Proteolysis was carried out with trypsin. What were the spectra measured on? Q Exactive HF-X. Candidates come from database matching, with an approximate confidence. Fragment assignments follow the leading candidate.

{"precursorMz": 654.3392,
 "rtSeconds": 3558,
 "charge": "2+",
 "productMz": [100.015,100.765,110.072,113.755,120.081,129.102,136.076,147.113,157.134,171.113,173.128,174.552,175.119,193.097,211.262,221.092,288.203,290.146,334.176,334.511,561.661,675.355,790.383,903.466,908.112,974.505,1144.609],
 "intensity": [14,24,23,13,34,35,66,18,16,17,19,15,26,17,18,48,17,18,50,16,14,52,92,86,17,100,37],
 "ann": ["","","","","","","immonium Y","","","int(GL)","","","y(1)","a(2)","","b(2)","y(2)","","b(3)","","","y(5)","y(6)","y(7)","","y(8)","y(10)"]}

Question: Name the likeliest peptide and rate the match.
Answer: YGLALDNWSIR
Confidence: almost certain, 99%

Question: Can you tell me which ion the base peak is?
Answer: The identity of the m/z 974.505 peak is y(8): the last 8 residues (ALDNWSIR), charge 1+.